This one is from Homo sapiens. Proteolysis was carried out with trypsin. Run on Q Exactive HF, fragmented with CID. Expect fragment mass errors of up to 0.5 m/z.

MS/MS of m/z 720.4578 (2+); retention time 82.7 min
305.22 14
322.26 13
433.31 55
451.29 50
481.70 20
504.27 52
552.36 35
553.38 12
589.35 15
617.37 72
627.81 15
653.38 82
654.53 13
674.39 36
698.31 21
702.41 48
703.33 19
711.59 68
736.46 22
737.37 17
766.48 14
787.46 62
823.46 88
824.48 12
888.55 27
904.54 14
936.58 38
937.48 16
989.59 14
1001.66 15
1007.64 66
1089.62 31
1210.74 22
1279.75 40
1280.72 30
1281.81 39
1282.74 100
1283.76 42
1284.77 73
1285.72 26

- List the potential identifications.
  [TMTpro]-QALGITTK[TMTpro]
Chance of being right: 0.99
Close rivals: n/a

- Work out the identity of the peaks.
  y5 at 823.46; y3 at 653.38; b3 at 617.37; precursor-18^2 at 711.59; y7 at 1007.64; b5 at 787.46; b1 or y1-18 at 433.31; b2 at 504.27; y1 at 451.29; y6 at 936.58; b4 at 674.39; y2 at 552.36; b6 at 888.55; y6 iso1 at 937.48; a3 at 589.35; b7 at 989.59; y4 at 766.48; y3 iso1 at 654.53; y2 iso1 at 553.38; y5 iso1 at 824.48

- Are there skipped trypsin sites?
  No.

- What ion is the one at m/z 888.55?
  m/z 888.55 = b6; the first 6 residues (QALGIT), charge 1+.